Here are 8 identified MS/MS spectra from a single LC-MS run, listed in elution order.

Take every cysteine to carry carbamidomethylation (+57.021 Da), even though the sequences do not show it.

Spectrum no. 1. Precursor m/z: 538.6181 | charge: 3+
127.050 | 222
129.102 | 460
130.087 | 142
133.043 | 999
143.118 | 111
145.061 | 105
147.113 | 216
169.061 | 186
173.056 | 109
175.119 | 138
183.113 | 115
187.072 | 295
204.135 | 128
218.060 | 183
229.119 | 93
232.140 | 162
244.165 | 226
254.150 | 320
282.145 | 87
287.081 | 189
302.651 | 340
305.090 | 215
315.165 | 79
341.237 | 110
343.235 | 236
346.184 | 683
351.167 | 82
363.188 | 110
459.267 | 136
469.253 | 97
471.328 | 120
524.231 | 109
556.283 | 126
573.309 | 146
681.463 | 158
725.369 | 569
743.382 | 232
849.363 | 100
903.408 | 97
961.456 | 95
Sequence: GDEESKESAPIKPVK, high
Mods: none | Elemental formula: C69H116N18O26 | Theoretical neutral mass: 1612.8308 Da | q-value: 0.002 | Taxon: Echinococcus multilocularis | Precursor neutral mass: 1612.832 Da
Identified fragments: [(129.102, "y1-H2O"), (130.087, "y1-NH3"), (145.061, "a2"), (147.113, "y1"), (173.056, "b2"), (341.237, "y6^2"), (343.235, "y3"), (471.328, "y4"), (681.463, "y6"), (725.369, "b14-H2O^2")]

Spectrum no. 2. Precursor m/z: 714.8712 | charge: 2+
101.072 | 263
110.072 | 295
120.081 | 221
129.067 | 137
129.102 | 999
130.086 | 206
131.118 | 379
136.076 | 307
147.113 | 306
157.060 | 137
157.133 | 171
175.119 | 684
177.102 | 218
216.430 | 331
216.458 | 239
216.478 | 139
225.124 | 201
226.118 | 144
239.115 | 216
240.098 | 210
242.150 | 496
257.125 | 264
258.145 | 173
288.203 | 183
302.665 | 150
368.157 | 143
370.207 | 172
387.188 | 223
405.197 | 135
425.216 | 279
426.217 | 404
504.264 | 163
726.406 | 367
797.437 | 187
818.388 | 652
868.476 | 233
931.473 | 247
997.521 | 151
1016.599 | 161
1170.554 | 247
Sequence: LQQQIGQEVEEK, very high
Mods: none | Elemental formula: C60H101N17O23 | Theoretical neutral mass: 1427.7256 Da | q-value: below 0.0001 | Taxon: Echinococcus multilocularis | Precursor neutral mass: 1427.728 Da
Identified fragments: [(101.072, "imm Q"), (129.102, "y1-H2O"), (130.086, "y1-NH3"), (147.113, "y1"), (225.124, "b2-NH3"), (242.150, "b2"), (258.145, "y2-H2O"), (370.207, "b3"), (387.188, "y3-H2O"), (405.197, "y3"), (504.264, "y4"), (818.388, "y7"), (931.473, "y8"), (1170.554, "y10-NH3")]

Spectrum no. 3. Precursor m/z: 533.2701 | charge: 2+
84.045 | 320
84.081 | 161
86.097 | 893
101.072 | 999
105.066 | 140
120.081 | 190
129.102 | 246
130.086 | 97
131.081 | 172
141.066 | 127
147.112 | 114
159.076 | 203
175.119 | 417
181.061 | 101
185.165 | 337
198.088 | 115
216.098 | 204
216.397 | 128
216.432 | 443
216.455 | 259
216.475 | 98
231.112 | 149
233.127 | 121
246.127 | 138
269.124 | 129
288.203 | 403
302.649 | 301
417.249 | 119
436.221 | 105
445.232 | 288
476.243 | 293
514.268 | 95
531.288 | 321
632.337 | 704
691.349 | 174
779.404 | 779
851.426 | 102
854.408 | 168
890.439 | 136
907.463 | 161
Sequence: ASQFTNEIR, very high
Mods: none | Elemental formula: C45H72N14O16 | Theoretical neutral mass: 1064.5251 Da | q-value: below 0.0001 | Taxon: Echinococcus multilocularis | Precursor neutral mass: 1064.526 Da
Identified fragments: [(84.045, "imm E-H2O"), (86.097, "imm L/I"), (101.072, "imm Q"), (120.081, "imm F"), (131.081, "a2"), (141.066, "b2-H2O"), (159.076, "b2"), (175.119, "y1"), (198.088, "int SQ-H2O"), (216.098, "int SQ"), (269.124, "b3-H2O"), (288.203, "y2"), (417.249, "y3"), (445.232, "y7-H2O^2"), (531.288, "y4"), (632.337, "y5"), (779.404, "y6"), (890.439, "y7-NH3"), (907.463, "y7")]

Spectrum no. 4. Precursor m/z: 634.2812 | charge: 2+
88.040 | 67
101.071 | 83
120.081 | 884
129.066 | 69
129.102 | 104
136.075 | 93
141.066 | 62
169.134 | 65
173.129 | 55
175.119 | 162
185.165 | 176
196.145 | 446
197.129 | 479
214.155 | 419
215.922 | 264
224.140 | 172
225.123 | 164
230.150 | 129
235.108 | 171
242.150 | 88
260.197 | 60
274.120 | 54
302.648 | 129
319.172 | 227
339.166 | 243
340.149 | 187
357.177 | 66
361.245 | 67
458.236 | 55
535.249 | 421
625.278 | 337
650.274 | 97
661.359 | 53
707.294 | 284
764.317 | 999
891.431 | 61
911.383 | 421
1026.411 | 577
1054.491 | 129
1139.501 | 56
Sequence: QLDFGGDSEGSR, very high
Mods: none | Elemental formula: C51H78N16O22 | Theoretical neutral mass: 1266.5477 Da | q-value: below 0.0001 | Precursor neutral mass: 1266.548 Da
Identified fragments: [(88.040, "imm D"), (101.071, "a1"), (120.081, "imm F"), (175.119, "y1"), (214.155, "a2"), (224.140, "b2-H2O"), (225.123, "b2-NH3"), (242.150, "b2"), (319.172, "y3"), (339.166, "b3-H2O"), (340.149, "b3-NH3"), (357.177, "b3"), (535.249, "y5"), (625.278, "p-H2O^2"), (650.274, "y6"), (707.294, "y7"), (764.317, "y8"), (911.383, "y9"), (1026.411, "y10"), (1139.501, "y11")]

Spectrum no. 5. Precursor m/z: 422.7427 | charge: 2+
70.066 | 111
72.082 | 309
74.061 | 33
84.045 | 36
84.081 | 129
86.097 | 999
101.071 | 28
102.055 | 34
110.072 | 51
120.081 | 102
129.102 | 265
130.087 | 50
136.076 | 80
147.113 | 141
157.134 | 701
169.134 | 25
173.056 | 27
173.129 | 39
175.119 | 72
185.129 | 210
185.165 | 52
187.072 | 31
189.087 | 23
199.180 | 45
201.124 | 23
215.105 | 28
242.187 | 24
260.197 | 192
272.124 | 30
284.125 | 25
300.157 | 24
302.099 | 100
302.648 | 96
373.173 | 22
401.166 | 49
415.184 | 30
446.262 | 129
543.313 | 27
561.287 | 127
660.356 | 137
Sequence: ALVDGELK, very high
Mods: none | Elemental formula: C37H65N9O13 | Theoretical neutral mass: 843.4702 Da | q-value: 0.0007 | Taxon: Echinococcus multilocularis | Precursor neutral mass: 843.471 Da
Identified fragments: [(72.082, "imm V"), (84.045, "imm E-H2O"), (84.081, "imm K-NH3"), (86.097, "imm L/I"), (102.055, "imm E"), (129.102, "y1-H2O"), (130.087, "y1-NH3"), (147.113, "y1"), (157.134, "a2"), (173.056, "int DG"), (185.129, "b2"), (187.072, "int GE"), (215.105, "int VD"), (242.187, "y2-H2O"), (260.197, "y2"), (272.124, "int VDG"), (300.157, "int GEL"), (302.099, "int DGE"), (401.166, "int VDGE"), (415.184, "int DGEL"), (446.262, "y4"), (561.287, "y5"), (660.356, "y6")]

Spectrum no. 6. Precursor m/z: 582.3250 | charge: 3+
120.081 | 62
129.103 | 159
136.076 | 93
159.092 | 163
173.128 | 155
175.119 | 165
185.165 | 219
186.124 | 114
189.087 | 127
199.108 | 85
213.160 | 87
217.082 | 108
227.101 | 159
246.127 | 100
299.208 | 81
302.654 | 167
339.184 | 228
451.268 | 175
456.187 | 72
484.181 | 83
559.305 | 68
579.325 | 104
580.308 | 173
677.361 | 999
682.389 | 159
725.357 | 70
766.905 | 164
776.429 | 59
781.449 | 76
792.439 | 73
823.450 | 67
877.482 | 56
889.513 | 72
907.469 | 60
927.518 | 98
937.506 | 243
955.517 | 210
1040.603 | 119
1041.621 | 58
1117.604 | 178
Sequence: VLSRPEVSSLPELYR, very high
Mods: none | Elemental formula: C78H129N21O24 | Theoretical neutral mass: 1743.9519 Da | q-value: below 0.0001 | Taxon: Echinococcus multilocularis | Precursor neutral mass: 1743.953 Da
Identified fragments: [(136.076, "imm Y"), (175.119, "y1"), (185.165, "a2"), (199.108, "int PE-CO"), (213.160, "b2"), (227.101, "int PE"), (339.184, "y5^2"), (451.268, "y3"), (580.308, "y4"), (677.361, "y5"), (682.389, "b6"), (766.905, "y13^2"), (781.449, "b7"), (823.450, "y14^2"), (877.482, "y7"), (937.506, "b9-H2O"), (955.517, "b9")]

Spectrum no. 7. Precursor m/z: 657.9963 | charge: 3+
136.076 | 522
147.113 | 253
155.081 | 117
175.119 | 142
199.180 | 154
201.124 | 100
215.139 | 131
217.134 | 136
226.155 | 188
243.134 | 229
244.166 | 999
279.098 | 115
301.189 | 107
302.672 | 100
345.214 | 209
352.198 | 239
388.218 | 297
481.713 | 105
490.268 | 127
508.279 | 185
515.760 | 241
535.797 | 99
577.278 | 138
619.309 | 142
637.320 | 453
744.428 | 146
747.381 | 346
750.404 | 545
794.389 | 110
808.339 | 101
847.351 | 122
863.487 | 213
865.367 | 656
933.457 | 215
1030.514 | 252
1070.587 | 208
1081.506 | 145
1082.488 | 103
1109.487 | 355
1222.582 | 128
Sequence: ITHPDEDGPFLIEYTPK, very high
Mods: none | Elemental formula: C91H134N20O29 | Theoretical neutral mass: 1970.9626 Da | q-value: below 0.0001 | Taxon: Echinococcus multilocularis | Precursor neutral mass: 1970.967 Da
Identified fragments: [(136.076, "imm Y"), (147.113, "y1"), (155.081, "int GP"), (215.139, "b2"), (226.155, "y2-H2O"), (243.134, "int IE"), (244.166, "y2"), (345.214, "y3"), (352.198, "b3"), (481.713, "b9^2"), (490.268, "y4-H2O"), (508.279, "y4"), (619.309, "y5-H2O"), (637.320, "y5"), (750.404, "y6"), (808.339, "b7"), (847.351, "b8-H2O"), (863.487, "y7"), (865.367, "b8"), (1109.487, "b10"), (1222.582, "b11")]

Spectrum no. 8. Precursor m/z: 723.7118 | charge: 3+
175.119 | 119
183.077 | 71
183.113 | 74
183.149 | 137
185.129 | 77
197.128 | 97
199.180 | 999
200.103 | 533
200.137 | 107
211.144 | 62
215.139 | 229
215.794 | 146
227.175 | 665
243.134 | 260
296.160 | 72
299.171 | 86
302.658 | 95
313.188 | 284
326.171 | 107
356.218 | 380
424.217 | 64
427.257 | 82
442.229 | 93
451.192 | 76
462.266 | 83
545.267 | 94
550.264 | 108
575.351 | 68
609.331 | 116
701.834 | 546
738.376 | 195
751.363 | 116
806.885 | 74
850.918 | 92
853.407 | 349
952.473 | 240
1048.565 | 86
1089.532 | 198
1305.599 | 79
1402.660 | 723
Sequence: LLEIAQVPSEHVDEFTSVR, very high
Mods: none | Elemental formula: C96H153N25O32 | Theoretical neutral mass: 2168.1113 Da | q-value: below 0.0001 | Taxon: Echinococcus multilocularis | Precursor neutral mass: 2168.114 Da
Identified fragments: [(175.119, "y1"), (185.129, "int IA"), (197.128, "int VP"), (199.180, "a2"), (200.103, "int AQ"), (215.139, "int LE-CO"), (227.175, "b2"), (243.134, "int LE"), (299.171, "int AQV"), (313.188, "int IAQ"), (356.218, "b3"), (427.257, "int LEIA"), (442.229, "int EIAQ"), (451.192, "int PSEH"), (462.266, "y4"), (545.267, "y9^2"), (550.264, "int PSEHV"), (609.331, "y5"), (701.834, "y12^2"), (738.376, "y6"), (751.363, "y13^2"), (806.885, "y14-NH3^2"), (850.918, "y15^2"), (853.407, "y7"), (952.473, "y8"), (1089.532, "y9"), (1305.599, "y11"), (1402.660, "y12")]

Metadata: The sample is from Echinococcus multilocularis. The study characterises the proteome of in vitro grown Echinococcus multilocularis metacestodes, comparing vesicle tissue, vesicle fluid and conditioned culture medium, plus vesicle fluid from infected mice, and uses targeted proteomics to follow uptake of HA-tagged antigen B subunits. Peptides were generated by digestion with trypsin. Method used for fragmentation: HCD.